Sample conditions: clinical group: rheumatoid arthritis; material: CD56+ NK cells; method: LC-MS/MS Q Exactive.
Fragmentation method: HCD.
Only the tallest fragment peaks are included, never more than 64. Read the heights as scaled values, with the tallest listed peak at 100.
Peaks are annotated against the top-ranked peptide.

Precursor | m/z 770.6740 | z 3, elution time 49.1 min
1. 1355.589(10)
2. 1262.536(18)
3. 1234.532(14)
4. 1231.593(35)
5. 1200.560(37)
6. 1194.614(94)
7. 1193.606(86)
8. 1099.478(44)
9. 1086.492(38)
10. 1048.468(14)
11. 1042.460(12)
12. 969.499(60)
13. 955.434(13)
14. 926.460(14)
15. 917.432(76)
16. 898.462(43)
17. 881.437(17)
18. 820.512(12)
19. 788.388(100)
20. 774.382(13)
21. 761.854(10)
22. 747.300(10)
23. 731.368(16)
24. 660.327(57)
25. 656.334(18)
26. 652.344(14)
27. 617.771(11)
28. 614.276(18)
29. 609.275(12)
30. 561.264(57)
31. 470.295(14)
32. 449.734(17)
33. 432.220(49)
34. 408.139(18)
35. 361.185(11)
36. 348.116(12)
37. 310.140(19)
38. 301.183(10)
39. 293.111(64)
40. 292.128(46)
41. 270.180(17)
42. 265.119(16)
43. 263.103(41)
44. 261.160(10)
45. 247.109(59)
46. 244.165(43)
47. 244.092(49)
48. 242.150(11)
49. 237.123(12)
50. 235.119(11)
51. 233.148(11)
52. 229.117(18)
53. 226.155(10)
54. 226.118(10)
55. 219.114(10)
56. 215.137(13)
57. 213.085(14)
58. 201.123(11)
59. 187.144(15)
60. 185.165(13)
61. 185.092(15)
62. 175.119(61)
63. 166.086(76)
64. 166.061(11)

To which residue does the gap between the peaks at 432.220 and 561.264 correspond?
The separation is 129.044, consistent with glutamate (E) at residue mass 129.043.

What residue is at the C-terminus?
R (arginine).

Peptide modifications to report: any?
No, there is none to report.

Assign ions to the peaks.
ion	m/z
y1	175.119
y3	361.185
y4	432.220
y5	561.264
b7-H2O	614.276
y6	660.327
y7	731.368
y8	788.388
y9	917.432
b9	955.434
b10	1042.460
y10	1048.468
b11	1099.478
b12	1262.536
y13	1355.589

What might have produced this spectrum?
AGTETATHWSGYMEGAVEAGER
Conf.: 99%
Close rivals: nothing close

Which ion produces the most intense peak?
Identity of m/z 788.388: y8 - the last 8 residues (GAVEAGER), charge 1+.

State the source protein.
Amine oxidase [flavin-containing] B (MAOB, P27338), residues 424 to 445.

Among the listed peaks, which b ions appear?
b9, b10, b11 and b12.